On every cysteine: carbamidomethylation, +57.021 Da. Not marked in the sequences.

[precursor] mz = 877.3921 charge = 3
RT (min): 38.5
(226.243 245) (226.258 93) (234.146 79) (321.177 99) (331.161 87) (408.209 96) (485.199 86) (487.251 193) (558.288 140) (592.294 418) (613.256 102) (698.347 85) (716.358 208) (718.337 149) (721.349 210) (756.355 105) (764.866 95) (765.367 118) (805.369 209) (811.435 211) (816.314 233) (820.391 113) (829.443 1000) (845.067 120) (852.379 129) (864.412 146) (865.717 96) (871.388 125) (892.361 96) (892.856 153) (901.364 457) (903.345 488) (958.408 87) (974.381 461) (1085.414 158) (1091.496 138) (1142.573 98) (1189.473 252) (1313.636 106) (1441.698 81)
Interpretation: KSDGVAGTLPTDGNQSQASGS[Phospho]PSSSSK
How sure: very strong, 99%
Modified residues: phosphorylation on S21
Monoisotopic mass: 2629.1505 Da
Mass error: +1.5 ppm
Share of listed intensity explained: 90%
Cleavages seen: 16 of 26
Observed mass: 2629.154 Da
Marked peaks: 829.443 b9, 903.345 y9, 974.381 y10, 901.364 y18(2+), 592.294 y6, 1189.473 y12, 816.314 y8, 811.435 b9-18, 721.349 b15(2+), 805.369 y9-98, 716.358 b8, 487.251 b5, 1085.414 y11-17, 892.856 y18-17(2+), 718.337 y8-98, 864.412 b18(2+), 558.288 b6, 1091.496 y12-98, 852.379 y18-98(2+), 871.388 precursor-18(3+), 765.367 b16(2+) 13C, 1313.636 b14, 756.355 b16-17(2+), 613.256 int(PTDGNQ), 321.177 y3, 1142.573 b12, 408.209 y4, 892.361 y18-18(2+), 764.866 b16(2+), 331.161 b3, 485.199 int(PTDGN), 698.347 b8-18, 1441.698 b15, 234.146 y2

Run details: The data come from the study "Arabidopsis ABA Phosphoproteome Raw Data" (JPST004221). This sample is of Arabidopsis thaliana origin. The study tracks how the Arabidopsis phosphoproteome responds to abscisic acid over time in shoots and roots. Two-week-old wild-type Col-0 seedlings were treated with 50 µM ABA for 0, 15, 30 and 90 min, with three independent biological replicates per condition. Conditions of this sample: strain: Col-0; genotype: wild type; material: root; treatment: abscisic acid (ABA); dose: 50 µM; time: 0 min; extract: phosphopeptide enrichment (HAMMOC). The protease used was trypsin. Spectra were acquired by HCD fragmentation; the instrument was Q Exactive.